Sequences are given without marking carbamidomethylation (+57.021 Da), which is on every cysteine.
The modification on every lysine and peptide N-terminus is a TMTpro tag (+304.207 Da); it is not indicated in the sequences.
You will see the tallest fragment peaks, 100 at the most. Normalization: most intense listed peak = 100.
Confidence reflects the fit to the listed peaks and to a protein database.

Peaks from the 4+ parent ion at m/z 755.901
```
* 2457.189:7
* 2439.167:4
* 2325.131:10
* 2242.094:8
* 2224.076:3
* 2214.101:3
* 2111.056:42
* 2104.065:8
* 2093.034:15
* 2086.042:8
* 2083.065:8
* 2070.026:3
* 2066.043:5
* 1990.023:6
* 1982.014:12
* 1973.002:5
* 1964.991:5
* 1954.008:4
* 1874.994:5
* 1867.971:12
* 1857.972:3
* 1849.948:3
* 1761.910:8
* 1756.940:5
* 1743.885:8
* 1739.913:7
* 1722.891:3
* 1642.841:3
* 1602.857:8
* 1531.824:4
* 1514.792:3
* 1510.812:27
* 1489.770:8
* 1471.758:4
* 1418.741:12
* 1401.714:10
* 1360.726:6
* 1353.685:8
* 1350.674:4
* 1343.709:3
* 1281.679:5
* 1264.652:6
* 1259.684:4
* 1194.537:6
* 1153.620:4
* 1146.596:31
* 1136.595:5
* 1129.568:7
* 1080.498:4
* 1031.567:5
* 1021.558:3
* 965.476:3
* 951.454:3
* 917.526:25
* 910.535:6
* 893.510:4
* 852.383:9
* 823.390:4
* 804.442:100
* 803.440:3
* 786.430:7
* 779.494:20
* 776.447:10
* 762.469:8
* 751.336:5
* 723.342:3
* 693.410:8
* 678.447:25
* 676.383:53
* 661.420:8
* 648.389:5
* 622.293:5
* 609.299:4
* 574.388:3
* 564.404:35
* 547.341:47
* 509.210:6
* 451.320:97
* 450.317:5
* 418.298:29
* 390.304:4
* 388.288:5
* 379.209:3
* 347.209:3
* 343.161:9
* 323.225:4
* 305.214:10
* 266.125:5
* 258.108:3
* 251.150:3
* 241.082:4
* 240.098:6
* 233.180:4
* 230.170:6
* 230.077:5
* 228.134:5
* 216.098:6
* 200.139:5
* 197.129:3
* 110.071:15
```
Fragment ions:
451.320,y1+ +K
564.404,y2+ +L
678.447,y3+ +N
779.494,y4+ +T
910.535,y5+ +M
1153.620,y7+ +NE
1281.679,y8+ +Q
1418.741,y9+ +H
1531.824,y10+ +L
1761.910,y12+ +TE
1874.994,y13+ +L
1990.023,y14+ +D
2104.065,y15+ +N
418.298,b1+ +L
547.341,b2+ +E
676.383,b3+ +E
804.442,b4+ +Q
917.526,b5+ +L
1031.567,b6+ +N
1146.596,b7+ +D
1259.684,b8+ +L
1360.726,b9+ +T
1489.770,b10+ +E
1602.857,b11+ +L
1739.913,b12+ +H
1867.971,b13+ +Q
1982.014,b14+ +N
2111.056,b15+ +E
2242.094,b16+ +M
2457.189,b18+ +TN
661.420,y3-NH3+
762.469,y4-NH3+
893.510,y5-NH3+
1021.558,y6-H2O+
1136.595,y7-NH3+
1264.652,y8-NH3+
1401.714,y9-NH3+
1514.792,y10-NH3+
1642.841,y11-H2O+
1857.972,y13-NH3+
1973.002,y14-NH3+
2086.042,y15-H2O+
786.430,b4-H2O+
1129.568,b7-NH3+
1343.709,b9-NH3+
1471.758,b10-H2O+
1722.891,b12-NH3+
1849.948,b13-H2O+
1964.991,b14-NH3+
2093.034,b15-H2O+
2224.076,b16-H2O+
2325.131,b17-H2O+
2439.167,b18-H2O+
390.304,a1+
648.389,a3+
776.447,a4+
1954.008,a14+
2083.065,a15+
2214.101,a16+
200.139,internal LN-CO
216.098,internal TN
228.134,internal LN
230.077,internal ND
240.098,internal EQ-H2O
251.150,internal LH
258.108,internal EQ
266.125,internal HQ
343.161,internal LND
379.209,internal LHQ
509.210,internal HQNE
110.071,H immonium
305.214,tag ion
Rank 1: LEEQLNDLTELHQNEMTNLK (almost certain, 99%)
Monoisotopic mass: 3019.5781 Da
Share of listed intensity explained: 85%
Backbone bonds with an ion: 19 of 19
Protein: Transmembrane and coiled-coil domain family 2 (Tmcc2, D3ZE26)
Position in protein: 562-581
Stretches of unproven order: none

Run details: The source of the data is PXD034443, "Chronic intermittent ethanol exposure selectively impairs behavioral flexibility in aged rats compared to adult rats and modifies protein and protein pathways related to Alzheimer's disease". The sample was obtained from Rattus norvegicus. Conditions of this sample: material: hippocampus; time: aged (70 weeks old at start); tmt mix: ethanol gavage and water gavage rats; fraction: 19. Proteins were cut into peptides with trypsin. The instrument in this experiment was Q Exactive HF.